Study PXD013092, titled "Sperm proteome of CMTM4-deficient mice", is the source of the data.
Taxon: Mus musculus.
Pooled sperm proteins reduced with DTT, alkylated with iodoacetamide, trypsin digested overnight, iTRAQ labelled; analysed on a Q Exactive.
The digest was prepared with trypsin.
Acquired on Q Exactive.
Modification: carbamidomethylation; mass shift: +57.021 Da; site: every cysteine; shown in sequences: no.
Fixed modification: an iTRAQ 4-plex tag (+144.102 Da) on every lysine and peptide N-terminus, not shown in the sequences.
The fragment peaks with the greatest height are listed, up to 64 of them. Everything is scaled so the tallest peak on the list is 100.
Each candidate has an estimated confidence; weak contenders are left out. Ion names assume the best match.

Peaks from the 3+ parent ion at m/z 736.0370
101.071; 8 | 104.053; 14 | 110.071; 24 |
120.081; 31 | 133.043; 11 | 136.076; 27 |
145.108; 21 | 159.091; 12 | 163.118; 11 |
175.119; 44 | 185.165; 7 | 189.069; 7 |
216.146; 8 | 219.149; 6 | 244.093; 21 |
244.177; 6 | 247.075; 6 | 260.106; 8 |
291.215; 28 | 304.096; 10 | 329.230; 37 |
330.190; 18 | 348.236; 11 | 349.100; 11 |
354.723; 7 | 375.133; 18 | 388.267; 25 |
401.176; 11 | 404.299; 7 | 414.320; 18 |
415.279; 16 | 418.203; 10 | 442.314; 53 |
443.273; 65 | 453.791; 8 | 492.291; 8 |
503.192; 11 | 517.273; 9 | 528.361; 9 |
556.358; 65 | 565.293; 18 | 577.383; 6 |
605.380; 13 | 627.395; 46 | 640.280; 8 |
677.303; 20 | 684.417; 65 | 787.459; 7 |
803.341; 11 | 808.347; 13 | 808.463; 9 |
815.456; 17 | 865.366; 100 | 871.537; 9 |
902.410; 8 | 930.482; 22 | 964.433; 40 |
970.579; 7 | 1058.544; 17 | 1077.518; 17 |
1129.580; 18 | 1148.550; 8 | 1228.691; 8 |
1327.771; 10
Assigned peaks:
y1: 175.119
y3: 418.203
y4: 517.273
y5: 677.303
y6: 808.347
y7: 865.366
y8: 964.433
y9: 1077.518
y10: 1148.550
b2: 330.190
b3: 443.273
b4: 556.358
b5: 627.395
b6: 684.417
b7: 815.456
b8: 930.482
b9: 1058.544
b10: 1129.580
y3-17: 401.176
a3: 415.279
a4: 528.361
a7: 787.459
internal GM: 189.069
internal DQ: 244.093
internal MD: 247.075
internal CV: 260.106
internal GMD: 304.096
internal GMC: 349.100
internal MDQ: 375.133
internal CVNE: 503.192
imm Q: 101.071
imm M: 104.053
imm C(cam): 133.043
cleaved tag: 145.108
Match: GQLIAGMDQALVGMCVNER (99%)
Monoisotopic mass: 2205.0826 Da; Precursor error: +3.0 ppm; Bonds covered: 16 of 18; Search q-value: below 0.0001; Protein: Peptidyl-prolyl cis-trans isomerase FKBP9 (Fkbp9, Q9Z247); Species: Mus musculus; Neutral mass: 2205.089 Da; Stretches of unproven order: G1-Q2, N17-E18